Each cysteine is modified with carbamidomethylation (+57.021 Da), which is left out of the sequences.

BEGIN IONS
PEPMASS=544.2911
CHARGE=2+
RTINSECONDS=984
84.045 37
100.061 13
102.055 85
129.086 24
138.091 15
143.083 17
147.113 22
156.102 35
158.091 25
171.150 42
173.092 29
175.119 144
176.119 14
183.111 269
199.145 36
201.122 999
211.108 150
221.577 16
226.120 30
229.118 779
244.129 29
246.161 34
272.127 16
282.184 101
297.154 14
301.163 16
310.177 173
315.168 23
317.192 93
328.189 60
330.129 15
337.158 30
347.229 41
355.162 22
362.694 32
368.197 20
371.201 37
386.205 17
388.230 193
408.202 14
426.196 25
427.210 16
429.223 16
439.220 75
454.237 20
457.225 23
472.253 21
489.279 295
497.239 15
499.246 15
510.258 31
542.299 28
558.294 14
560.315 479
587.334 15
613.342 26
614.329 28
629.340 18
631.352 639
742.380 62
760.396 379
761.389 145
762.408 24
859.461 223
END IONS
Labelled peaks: {"y1": 175.119, "y3": 317.192, "y4": 388.230, "y5": 489.279, "y6": 560.315, "y7": 631.352, "y8": 760.396, "y9": 859.461, "b2": 229.118, "b3": 328.189, "b4": 457.225, "y1-NH3": 158.091, "y4-NH3": 371.201, "y5-NH3": 472.253, "y6-H2O": 542.299, "y7-H2O": 613.342, "y7-NH3": 614.329, "y8-H2O": 742.380, "b2-H2O": 211.108, "b3-H2O": 310.177, "b4-H2O": 439.220, "b5-H2O": 510.258, "a1": 102.055, "a2": 201.122, "internal-AA": 143.083, "internal-VV-CO": 171.150, "internal-AT": 173.092, "internal-VV": 199.145, "internal-AAT-H2O": 226.120, "internal-AAT": 244.129, "internal-EAA": 272.127, "internal-AATA": 315.168, "E-H2O immonium": 84.045}
Assignment: EVVEAATAAAR
Confidence: near certain
PTMs: none | Theoretical neutral mass: 1086.5669 Da | Precursor error: +0.7 ppm | Cleavages seen: 8 of 10 | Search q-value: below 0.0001 | Protein's organism: Streptococcus pneumoniae | Neutral mass: 1086.568 Da

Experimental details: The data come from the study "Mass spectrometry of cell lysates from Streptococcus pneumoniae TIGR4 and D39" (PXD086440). The study's record names Streptococcus pneumoniae TIGR4 and Streptococcus pneumoniae D39. Sample conditions: strain: TIGR4; genotype: wild type; material: cell lysate; extract: size-exclusion fractions 4-5, >10 kDa, SDS-PAGE band. Protease used: trypsin. Tandem mass spectra were obtained on Q Exactive HF.